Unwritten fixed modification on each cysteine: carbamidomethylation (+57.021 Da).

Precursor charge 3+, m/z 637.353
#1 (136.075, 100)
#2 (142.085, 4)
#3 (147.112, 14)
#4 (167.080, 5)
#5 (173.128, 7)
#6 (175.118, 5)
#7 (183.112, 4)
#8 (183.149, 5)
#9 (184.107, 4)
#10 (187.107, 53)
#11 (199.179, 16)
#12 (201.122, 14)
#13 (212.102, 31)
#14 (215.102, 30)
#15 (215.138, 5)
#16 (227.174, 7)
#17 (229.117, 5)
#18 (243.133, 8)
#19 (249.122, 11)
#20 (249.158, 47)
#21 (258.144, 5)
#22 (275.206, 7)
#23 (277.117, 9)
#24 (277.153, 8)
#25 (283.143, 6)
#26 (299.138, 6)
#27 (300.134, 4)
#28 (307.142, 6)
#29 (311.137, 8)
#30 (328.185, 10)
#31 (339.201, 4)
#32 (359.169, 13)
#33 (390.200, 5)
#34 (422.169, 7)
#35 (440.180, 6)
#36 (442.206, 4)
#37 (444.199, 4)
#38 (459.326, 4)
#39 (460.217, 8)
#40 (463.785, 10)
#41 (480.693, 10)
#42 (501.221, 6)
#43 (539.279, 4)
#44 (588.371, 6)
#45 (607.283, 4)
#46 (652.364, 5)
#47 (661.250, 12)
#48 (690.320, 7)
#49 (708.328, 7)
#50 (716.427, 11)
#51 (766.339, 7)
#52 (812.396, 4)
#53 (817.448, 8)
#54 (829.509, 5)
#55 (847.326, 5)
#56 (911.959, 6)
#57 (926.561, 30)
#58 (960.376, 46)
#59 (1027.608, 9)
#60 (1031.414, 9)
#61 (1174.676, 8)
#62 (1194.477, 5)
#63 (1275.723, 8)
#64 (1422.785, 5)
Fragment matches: y1 +K = 147.112, y2 +K = 275.206, y4 +AI = 459.326, y5 +E = 588.371, y6 +Q = 716.427, y7 +L = 829.509, y8 +P = 926.561, y8^2 = 463.785, y9 +T = 1027.608, y10 +F = 1174.676, y11 +T = 1275.723, y12 +F = 1422.785, y14^2 +PN = 817.448, b2 +YL = 277.153, a2 = 249.158, int. PLQ = 339.201, int. PNF = 359.169, int. PNFT = 460.217, int. PLQEA = 539.279, int. PNFTF = 607.283, int. PLQEAI = 652.364, int. PNFTFT = 708.328, Y immonium = 136.075
Hits:
#1 YLPNFTFTPLQEAIKK - confident
Chemical formula: C92H140N20O24
Explained intensity: 44%
Taxon: Sparus aurata

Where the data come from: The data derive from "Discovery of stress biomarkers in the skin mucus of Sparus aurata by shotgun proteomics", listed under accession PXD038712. Species: Sparus aurata. The sample: material: skin mucus; treatment: repeated net-handling. The protease here was trypsin. Acquisition instrument: Q Exactive.